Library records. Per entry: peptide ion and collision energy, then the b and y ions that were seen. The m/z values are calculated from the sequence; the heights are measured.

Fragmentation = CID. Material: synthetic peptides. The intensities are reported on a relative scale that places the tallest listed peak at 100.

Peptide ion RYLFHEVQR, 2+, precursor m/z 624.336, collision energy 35
-----
[175.119, 2] y1+
[303.178, 20] y2+
[320.172, 5] b2+
[334.677, 4] y5++
[359.195, 12] b5++
[402.246, 100] y3+
[408.212, 7] y6++
[423.716, 39] b6++
[433.256, 11] b3+
[464.754, 15] y7++
[473.251, 29] b7++
[531.289, 22] y4+
[537.280, 41] b8++
[546.285, 27] y8++
[580.324, 54] b4+
[668.347, 20] y5+
[717.383, 36] b5+
[815.416, 24] y6+
[846.426, 91] b6+
[928.500, 37] y7+
[945.494, 35] b7+
[1073.553, 64] b8+
[1091.563, 69] y8+
-----

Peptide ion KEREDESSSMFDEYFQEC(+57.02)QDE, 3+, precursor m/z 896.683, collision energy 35
-----
[258.145, 1] b2+
[263.087, 1] y2+
[272.148, 2] b4++
[391.146, 6] y3+
[394.183, 4] b6++
[414.246, 3] b3+
[437.699, 6] b7++
[481.215, 13] b8++
[524.731, 11] b9++
[543.289, 3] b4+
[551.177, 17] y4+
[590.251, 57] b10++
[658.315, 6] b5+
[663.785, 64] b11++
[680.219, 17] y5+
[721.299, 43] b12++
[785.820, 68] b13++
[787.358, 27] b6+
[808.278, 33] y6+
[867.352, 96] b14++
[874.390, 10] b7+
[940.886, 66] b15++
[955.346, 35] y7+
[961.422, 3] b8+
[1004.915, 91] b16++
[1048.454, 6] b9+
[1069.436, 53] b17++
[1118.410, 28] y8+
[1149.452, 48] b18++
[1179.495, 4] b10+
[1213.481, 100] b19++
[1215.952, 14] y19++
[1247.452, 21] y9+
[1270.995, 50] b20++
[1280.474, 5] y20++
[1326.563, 3] b11+
[1362.479, 32] y10+
[1441.590, 3] b12+
[1509.547, 17] y11+
[1640.588, 4] y12+
[1727.620, 2] y13+
[1814.652, 3] y14+
-----

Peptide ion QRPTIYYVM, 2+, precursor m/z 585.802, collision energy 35
-----
[249.127, 6] y2+
[285.167, 2] b2+
[412.190, 2] y3+
[461.743, 36] b7++
[511.277, 100] b8++
[575.253, 4] y4+
[596.352, 5] b5+
[759.415, 8] b6+
[886.438, 3] y7+
[922.478, 19] b7+
[1021.547, 8] b8+
-----

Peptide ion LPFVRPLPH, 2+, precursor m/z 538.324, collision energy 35
-----
[156.077, 1] y1+
[211.144, 4] b2+
[253.130, 10] y2+
[355.721, 2] b6++
[358.213, 3] b3+
[412.263, 3] b7++
[433.256, 11] y7++
[457.281, 1] b4+
[460.789, 5] b8++
[463.266, 8] y4+
[481.782, 100] y8++
[613.382, 7] b5+
[619.367, 7] y5+
[710.435, 6] b6+
[718.436, 8] y6+
[823.519, 19] b7+
[865.504, 15] y7+
[920.572, 3] b8+
[962.557, 2] y8+
-----

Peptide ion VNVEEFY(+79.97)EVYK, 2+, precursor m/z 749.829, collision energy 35
-----
[214.119, 8] b2+
[310.176, 16] y2+
[313.187, 21] b3+
[391.162, 5] y5++
[409.245, 11] y3+
[442.230, 20] b4+
[464.696, 1] y6++
[529.218, 2] y7++
[538.287, 23] y4+
[571.272, 16] b5+
[593.739, 5] y8++
[643.273, 100] y9++
[700.294, 38] y10++
[718.341, 34] b6+
[781.317, 57] y5+
[928.385, 89] y6+
[961.370, 7] b7+
[1057.428, 13] y7+
[1090.413, 8] b8+
[1186.470, 79] y8+
[1189.481, 15] b9+
[1285.539, 56] y9+
[1352.545, 32] b10+
[1399.582, 3] y10+
-----

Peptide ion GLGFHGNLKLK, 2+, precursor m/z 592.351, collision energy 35
-----
[171.113, 1] b2+
[228.134, 13] b3+
[260.197, 29] y2+
[285.145, 4] b6++
[342.167, 4] b7++
[375.203, 8] b4+
[388.292, 10] y3+
[398.709, 3] b8++
[405.253, 43] y7++
[462.756, 8] b9++
[478.787, 27] y8++
[501.376, 11] y4+
[507.298, 100] y9++
[512.262, 53] b5+
[519.298, 74] b10++
[563.840, 14] y10++
[569.283, 12] b6+
[615.419, 10] y5+
[672.440, 87] y6+
[683.326, 10] b7+
[796.410, 42] b8+
[809.499, 77] y7+
[924.505, 67] b9+
[956.568, 4] y8+
[1013.589, 13] y9+
[1037.589, 41] b10+
-----

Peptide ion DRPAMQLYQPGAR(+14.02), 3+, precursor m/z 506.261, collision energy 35
-----
[189.135, 1] y1+
[207.627, 8] y4++
[260.172, 2] y2+
[272.135, 4] b2+
[317.193, 5] y3+
[350.166, 10] b6++
[353.188, 8] y6++
[406.708, 33] b7++
[409.730, 6] y7++
[414.246, 56] y4+
[440.225, 3] b4+
[473.759, 9] y8++
[488.239, 100] b8++
[539.279, 1] y9++
[542.305, 29] y5+
[552.269, 58] b9++
[571.266, 4] b5+
[600.795, 2] b10++
[623.324, 2] y11++
[629.306, 1] b11++
[664.824, 1] b12++
[699.324, 9] b6+
[705.368, 18] y6+
[812.408, 12] b7+
[818.452, 6] y7+
[975.472, 3] b8+
[1103.530, 4] b9+
-----

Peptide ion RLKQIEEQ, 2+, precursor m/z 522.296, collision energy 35
-----
[147.076, 2] y1+
[263.677, 3] b4++
[270.192, 15] b2+
[276.119, 17] y2+
[320.219, 4] b5++
[384.740, 8] b6++
[398.287, 36] b3+
[405.162, 9] y3+
[444.245, 8] y7++
[449.261, 60] b7++
[526.346, 5] b4+
[639.430, 71] b5+
[646.304, 9] y5+
[768.473, 100] b6+
[774.399, 7] y6+
[887.483, 2] y7+
[897.515, 86] b7+
-----

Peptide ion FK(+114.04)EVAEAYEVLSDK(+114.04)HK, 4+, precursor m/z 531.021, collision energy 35
-----
[243.461, 6] y5+++
[260.132, 2] b3++
[263.658, 2] y3++
[284.172, 2] y2+
[309.666, 4] b4++
[314.179, 1] y7+++
[321.172, 3] y4++
[345.184, 27] b5++
[357.193, 3] y8+++
[364.688, 9] y5++
[390.214, 4] b2+
[409.706, 30] b6++
[411.547, 26] y9+++
[421.230, 18] y6++
[435.226, 20] y10+++
[445.224, 32] b7++
[470.764, 34] y7++
[478.240, 14] y11+++
[501.919, 27] y12+++
[519.256, 18] b3+
[535.285, 5] y8++
[577.956, 3] y14+++
[591.277, 8] b9++
[613.304, 1] b14+++
[616.817, 76] y9++
[618.325, 27] b4+
[641.337, 7] y4+
[652.336, 69] y10++
[658.669, 6] y15+++
[658.990, 5] b15+++
[689.362, 33] b5+
[697.354, 3] b11++
[716.857, 100] y11++
[728.369, 6] y5+
[740.870, 2] b12++
[752.376, 20] y12++
[801.910, 3] y13++
[818.404, 15] b6+
[841.453, 2] y6+
[889.441, 9] b7+
-----

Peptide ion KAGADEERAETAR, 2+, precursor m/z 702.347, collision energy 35
-----
[347.204, 64] y3+
[352.196, 19] y6++
[416.717, 2] y7++
[443.225, 32] b5+
[476.246, 17] y4+
[481.239, 100] y8++
[529.249, 11] b10++
[538.752, 6] y9++
[547.283, 44] y5+
[572.267, 7] b6+
[574.271, 11] y10++
[579.773, 11] b11++
[602.781, 37] y11++
[615.291, 14] b12++
[638.300, 88] y12++
[832.427, 25] y7+
[857.411, 18] b8+
[928.448, 8] b9+
[961.470, 20] y8+
[1057.491, 36] b10+
[1076.497, 16] y9+
[1158.539, 9] b11+
[1229.576, 23] b12+
[1275.592, 3] y12+
-----